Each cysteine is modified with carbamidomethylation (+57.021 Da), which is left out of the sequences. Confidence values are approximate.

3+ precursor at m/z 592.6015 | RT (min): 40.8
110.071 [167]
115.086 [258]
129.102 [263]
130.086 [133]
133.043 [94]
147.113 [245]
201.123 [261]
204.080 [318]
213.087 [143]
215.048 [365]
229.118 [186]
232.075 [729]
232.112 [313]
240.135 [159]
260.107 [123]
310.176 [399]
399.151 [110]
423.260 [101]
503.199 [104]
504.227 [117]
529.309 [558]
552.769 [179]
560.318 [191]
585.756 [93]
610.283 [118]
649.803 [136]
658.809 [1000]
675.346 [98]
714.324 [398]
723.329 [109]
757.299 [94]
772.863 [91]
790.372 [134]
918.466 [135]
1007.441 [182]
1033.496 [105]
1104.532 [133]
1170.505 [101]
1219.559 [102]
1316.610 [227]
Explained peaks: y1 (147.11) | y2 (310.18) | y3 (423.26) | y4 (560.32) | y5 (675.35) | y6 (790.37) | y7 (918.47) | y8 (1033.50) | y9 (1104.53) | y9²⁺ (552.77) | y10 (1219.56) | y10²⁺ (610.28) | y11 (1316.61) | y11²⁺ (658.81) | y12²⁺ (723.33) | y13²⁺ (772.86) | b2 (232.08) | y1-H2O (129.10) | y1-NH3 (130.09) | y11-H2O²⁺ (649.80) | y12-H2O²⁺ (714.32) | a2 (204.08) | int VE-CO (201.12) | int PD (213.09) | int VE (229.12) | int CV-CO (232.11) | int CV (260.11) | int PDAD (399.15) | Imm-H (110.07) | Imm-C(cam) (133.04)
Putative peptide: ACVEPDADKDDHLYK (0.99)
Chemical formula: C75H114N20O28S
Monoisotopic mass: 1774.7832 Da
Explained intensity: 77%
Backbone bonds with an ion: 13 of 14
Species: Dehalobacter restrictus
Precursor neutral mass: 1774.783 Da
Order not shown by the fragments: A1-C2

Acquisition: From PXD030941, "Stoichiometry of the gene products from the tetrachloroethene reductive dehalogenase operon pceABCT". The sample derives from Dehalobacter restrictus. The digest was prepared with trypsin. These are HCD spectra acquired on Orbitrap Exploris 480.